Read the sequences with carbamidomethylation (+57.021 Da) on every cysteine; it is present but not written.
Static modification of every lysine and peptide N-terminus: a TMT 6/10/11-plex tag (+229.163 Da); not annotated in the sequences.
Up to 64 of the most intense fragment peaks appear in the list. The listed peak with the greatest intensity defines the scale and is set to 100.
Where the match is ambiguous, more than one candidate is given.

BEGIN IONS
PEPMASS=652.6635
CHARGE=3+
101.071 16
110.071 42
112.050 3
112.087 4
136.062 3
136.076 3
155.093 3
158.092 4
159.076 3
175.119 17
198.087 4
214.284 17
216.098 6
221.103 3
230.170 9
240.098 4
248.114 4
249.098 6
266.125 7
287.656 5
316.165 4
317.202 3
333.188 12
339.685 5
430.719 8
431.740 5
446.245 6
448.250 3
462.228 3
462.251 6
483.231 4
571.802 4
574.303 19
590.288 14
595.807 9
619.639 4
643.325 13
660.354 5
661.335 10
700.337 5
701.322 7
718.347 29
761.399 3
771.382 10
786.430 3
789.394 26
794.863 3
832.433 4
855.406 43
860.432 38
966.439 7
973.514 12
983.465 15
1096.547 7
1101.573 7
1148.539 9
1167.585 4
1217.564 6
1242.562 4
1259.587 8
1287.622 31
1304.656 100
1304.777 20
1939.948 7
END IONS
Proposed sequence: SEQSQALQHQQETGR
How sure: 99%
Close rivals: none in contention
Modified residues: only the fixed ones | Bond coverage: 13 of 14 | Precursor neutral mass: 1954.969 Da | Residues the ladder does not order: T13-G14
Interpreted peaks:
- 175.12: y1
- 333.19: y3
- 462.23: y4
- 590.29: y5
- 718.35: y6
- 855.41: y7
- 983.47: y8
- 1096.55: y9
- 1167.59: y10
- 317.20: b1
- 446.25: b2
- 574.30: b3
- 661.34: b4
- 789.39: b5
- 860.43: b6
- 973.51: b7
- 1101.57: b8
- 158.09: y1-NH3
- 316.17: y3-NH3
- 700.34: y6-H2O
- 701.32: y6-NH3
- 966.44: y8-NH3
- 483.23: y8-H2O^2+
- 643.33: b4-H2O
- 771.38: b5-H2O
- 761.40: a5
- 832.43: a6
- 159.08: internal TG
- 198.09: internal QS-H2O
- 216.10: internal QS
- 266.13: internal QH
- 101.07: Q immonium
- 110.07: H immonium
- 112.09: R-NH3 immonium
- 230.17: intact tag

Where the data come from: Sample source (organism): Homo sapiens. The sample: material: esophageal biopsy; multiplexed: Barrett's esophagus, paired adjacent normal and non-Barrett's control biopsies. Digestion was done with trypsin. MS/MS acquired on Q Exactive HF-X. Charge deconvolution was applied to those fragments whose charge was readable.